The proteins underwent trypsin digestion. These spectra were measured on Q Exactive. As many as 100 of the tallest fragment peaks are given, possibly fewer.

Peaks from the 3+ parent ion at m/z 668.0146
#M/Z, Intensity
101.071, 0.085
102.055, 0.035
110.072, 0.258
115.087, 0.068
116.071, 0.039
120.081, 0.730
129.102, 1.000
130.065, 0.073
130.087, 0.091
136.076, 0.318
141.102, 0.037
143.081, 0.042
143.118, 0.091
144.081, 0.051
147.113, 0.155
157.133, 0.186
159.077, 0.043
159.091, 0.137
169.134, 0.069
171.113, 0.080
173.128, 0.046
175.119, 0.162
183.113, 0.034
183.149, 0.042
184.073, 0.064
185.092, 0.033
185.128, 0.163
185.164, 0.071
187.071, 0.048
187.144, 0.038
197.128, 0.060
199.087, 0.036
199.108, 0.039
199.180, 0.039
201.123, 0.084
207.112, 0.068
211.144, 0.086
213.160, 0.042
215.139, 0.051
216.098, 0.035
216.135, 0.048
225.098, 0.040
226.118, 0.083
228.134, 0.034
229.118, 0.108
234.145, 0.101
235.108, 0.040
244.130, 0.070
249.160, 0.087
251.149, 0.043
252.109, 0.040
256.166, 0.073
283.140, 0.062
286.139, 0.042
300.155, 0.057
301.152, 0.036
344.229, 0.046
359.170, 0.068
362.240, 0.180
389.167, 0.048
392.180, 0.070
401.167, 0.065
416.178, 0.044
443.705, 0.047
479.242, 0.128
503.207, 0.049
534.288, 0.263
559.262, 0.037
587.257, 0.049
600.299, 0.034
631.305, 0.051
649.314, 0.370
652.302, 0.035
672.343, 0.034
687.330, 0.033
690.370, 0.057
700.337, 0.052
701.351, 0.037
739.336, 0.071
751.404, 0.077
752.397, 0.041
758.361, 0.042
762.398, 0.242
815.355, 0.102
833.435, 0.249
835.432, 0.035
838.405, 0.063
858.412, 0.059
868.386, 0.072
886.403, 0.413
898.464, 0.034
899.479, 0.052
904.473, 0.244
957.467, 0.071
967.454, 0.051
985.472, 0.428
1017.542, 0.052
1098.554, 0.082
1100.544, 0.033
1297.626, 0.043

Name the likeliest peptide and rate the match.
FSQSHLDAVLAALDGDKSK, probability 99%

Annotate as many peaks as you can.
101.071 → imm. Q
110.072 → imm. H
115.087 → internal-AA-CO
120.081 → imm. F
129.102 → y1-H2O
130.087 → y1-NH3
143.081 → internal-AA
143.118 → internal-AV-CO
147.113 → y1
157.133 → internal-LA-CO
159.077 → internal-DA-CO
171.113 → internal-AV
185.128 → internal-LA
185.164 → internal-VL-CO
187.071 → internal-DA
201.123 → internal-LD-CO
207.112 → a2
213.160 → internal-VL
216.098 → internal-SQ
216.135 → y2-H2O
225.098 → internal-SH
229.118 → internal-LD
234.145 → y2
235.108 → b2
244.130 → internal-DK
251.149 → internal-HL
256.166 → internal-LAA
286.139 → internal-DAV
300.155 → internal-LDA
301.152 → internal-GDK
344.229 → y3-H2O
362.240 → y3
401.167 → internal-LDGD
416.178 → internal-DGDK
443.705 → b8++
534.288 → y5
559.262 → a5
587.257 → b5
631.305 → y6-H2O
649.314 → y6
672.343 → a6
700.337 → b6
762.398 → y7
833.435 → y8
858.412 → a8
868.386 → b8-H2O
886.403 → b8
904.473 → y9
967.454 → b9-H2O
985.472 → b9
1098.554 → b10

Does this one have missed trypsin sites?
Missed after K17; count 1.

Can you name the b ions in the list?
b2, b5, b6, b8, b9 and b10.

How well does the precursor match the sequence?
A theoretical m/z of 668.0128 puts the error at +2.6 ppm.